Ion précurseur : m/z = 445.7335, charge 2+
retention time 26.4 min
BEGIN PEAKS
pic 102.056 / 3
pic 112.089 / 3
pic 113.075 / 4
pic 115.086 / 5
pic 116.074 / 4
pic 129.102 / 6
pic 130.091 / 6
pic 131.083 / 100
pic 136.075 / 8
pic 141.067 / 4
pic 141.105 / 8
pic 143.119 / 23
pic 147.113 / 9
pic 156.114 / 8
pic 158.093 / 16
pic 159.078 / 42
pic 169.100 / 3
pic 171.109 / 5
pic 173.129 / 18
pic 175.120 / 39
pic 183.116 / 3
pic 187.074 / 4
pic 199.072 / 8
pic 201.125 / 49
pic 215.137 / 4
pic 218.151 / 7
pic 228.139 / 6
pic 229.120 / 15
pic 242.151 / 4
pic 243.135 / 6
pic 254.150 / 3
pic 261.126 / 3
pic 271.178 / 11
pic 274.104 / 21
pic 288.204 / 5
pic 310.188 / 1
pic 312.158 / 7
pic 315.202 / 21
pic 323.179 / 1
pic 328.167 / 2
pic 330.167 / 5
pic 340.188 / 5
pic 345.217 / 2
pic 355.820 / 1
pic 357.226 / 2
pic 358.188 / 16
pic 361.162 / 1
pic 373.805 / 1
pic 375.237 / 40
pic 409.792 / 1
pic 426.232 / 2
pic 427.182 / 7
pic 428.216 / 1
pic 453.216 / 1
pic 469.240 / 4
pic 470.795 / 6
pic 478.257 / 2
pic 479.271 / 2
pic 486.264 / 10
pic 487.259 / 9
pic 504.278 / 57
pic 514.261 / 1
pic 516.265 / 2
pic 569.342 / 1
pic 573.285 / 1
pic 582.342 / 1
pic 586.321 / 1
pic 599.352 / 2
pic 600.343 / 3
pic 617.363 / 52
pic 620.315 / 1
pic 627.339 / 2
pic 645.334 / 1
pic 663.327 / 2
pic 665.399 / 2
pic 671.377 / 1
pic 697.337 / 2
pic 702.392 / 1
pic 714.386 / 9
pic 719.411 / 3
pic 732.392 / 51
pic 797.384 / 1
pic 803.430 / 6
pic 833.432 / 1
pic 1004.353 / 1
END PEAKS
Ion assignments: 175.120 y1, 288.204 y2, 375.237 y3, 504.278 y4, 617.363 y5, 732.392 y6, 803.430 y7, 159.078 b2, 274.104 b3, 158.093 y1-NH3, 271.178 y2-NH3, 357.226 y3-H2O, 486.264 y4-H2O, 599.352 y5-H2O, 600.343 y5-NH3, 714.386 y6-H2O, 358.188 y6-NH3^2, 141.067 b2-H2O, 131.083 a2, 173.129 internal-SL-CO, 187.074 internal-AD, 201.125 internal-SL, 229.120 internal-DI, 243.135 internal-IE, 312.158 internal-IES-H2O, 330.167 internal-IES, 102.056 E immonium, 112.089 R-NH3 immonium
Match: SADIESLR
Match probability: 99%
PTMs: none
Mass error: +2.2 ppm
Explained intensity: 73%
Bonds covered: 7 of 7
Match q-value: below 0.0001
From protein: Serine hydroxymethyltransferase (glyA, Q93PM7)

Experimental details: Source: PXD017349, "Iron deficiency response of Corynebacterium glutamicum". Taxon: Corynebacterium glutamicum ATCC 13032. Cells disrupted by bead beating; soluble proteins digested in solution with trypsin; ultrafiltered through a 10 kDa filter; nanoLC-MS/MS shotgun (DDA) and SWATH-MS on a TripleTOF 6600. The proteins were cleaved with trypsin. Analysis was carried out on TripleTOF 6600.